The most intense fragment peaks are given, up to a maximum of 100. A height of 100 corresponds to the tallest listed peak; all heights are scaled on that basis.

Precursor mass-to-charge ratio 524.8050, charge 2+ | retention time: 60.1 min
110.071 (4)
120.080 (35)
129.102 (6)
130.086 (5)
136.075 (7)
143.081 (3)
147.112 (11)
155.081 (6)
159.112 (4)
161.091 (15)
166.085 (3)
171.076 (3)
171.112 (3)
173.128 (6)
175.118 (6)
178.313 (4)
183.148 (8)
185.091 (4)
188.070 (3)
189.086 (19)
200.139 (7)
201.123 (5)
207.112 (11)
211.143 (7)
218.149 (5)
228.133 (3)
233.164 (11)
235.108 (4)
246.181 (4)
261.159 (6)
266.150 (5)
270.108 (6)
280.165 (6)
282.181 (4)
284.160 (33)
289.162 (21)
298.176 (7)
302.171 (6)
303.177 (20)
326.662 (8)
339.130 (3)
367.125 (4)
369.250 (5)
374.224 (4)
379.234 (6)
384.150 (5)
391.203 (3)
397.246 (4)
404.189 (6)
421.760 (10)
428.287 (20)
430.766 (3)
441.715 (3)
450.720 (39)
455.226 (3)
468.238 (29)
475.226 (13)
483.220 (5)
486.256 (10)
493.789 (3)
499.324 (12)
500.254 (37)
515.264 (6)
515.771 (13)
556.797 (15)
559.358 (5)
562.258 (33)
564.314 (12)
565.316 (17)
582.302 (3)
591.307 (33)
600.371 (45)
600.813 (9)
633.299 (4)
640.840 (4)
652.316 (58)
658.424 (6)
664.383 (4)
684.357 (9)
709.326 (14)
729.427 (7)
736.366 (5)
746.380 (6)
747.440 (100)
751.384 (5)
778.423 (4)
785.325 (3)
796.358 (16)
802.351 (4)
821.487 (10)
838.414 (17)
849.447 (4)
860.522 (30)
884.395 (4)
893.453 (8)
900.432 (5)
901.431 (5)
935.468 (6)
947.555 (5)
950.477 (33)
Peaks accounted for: [(120.080, "F immonium"), (129.102, "y1-H2O"), (130.086, "y1-NH3"), (147.112, "y1"), (161.091, "a2"), (171.076, "b2-H2O"), (189.086, "b2"), (200.139, "y2-H2O"), (201.123, "y2-NH3"), (218.149, "y2"), (282.181, "int APL"), (284.160, "b3-H2O"), (302.171, "b3"), (374.224, "y7 2+"), (421.760, "y8-H2O 2+"), (428.287, "y4"), (430.766, "y8 2+"), (499.324, "y5"), (600.371, "y6"), (729.427, "y7-H2O"), (747.440, "y7"), (860.522, "y8"), (947.555, "y9")]
Suggested sequence: TSIFTAPLAK (confidence 0.99)
Formula: C49H81N11O14; Calculated monoisotopic mass: 1047.5964 Da; Precursor error: -1.0 ppm; Intensity explained: 35%; Bond coverage: 8 of 9; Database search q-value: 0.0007; Observed mass: 1047.595 Da

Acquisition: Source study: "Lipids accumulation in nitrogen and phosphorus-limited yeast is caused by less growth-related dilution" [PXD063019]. The study covers Yarrowia lipolytica and Rhodotorula toruloides. Experimental condition: strain: IFO0880; material: cells; method: label-free data-dependent acquisition, Orbitrap Fusion Lumos. The proteins had been digested by trypsin. Peptides were fragmented with HCD.